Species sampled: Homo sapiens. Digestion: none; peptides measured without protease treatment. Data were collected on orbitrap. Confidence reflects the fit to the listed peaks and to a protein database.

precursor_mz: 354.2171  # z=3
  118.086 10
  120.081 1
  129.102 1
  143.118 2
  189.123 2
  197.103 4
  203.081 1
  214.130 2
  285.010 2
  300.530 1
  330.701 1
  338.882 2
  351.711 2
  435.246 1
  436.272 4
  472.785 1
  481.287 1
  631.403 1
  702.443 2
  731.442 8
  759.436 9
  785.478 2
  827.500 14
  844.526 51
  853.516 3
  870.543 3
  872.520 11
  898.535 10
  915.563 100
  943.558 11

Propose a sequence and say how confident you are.
GRFGKRGLAV [almost certain]

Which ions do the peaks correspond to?
118.09  y1
189.12  y2
214.13  b2
351.71  b6++
759.44  b7
872.52  b8
943.56  b9
197.10  b2-NH3
731.44  a7
844.53  a8
915.56  a9
120.08  Imm-F

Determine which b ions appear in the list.
b2, b6, b7, b8 and b9.

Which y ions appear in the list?
y1 and y2.

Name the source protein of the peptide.
ATP-dependent RNA helicase DDX19A (DDX19A, Q9NUU7), residues 430 to 439 (not unique: other genes encoding it, 1).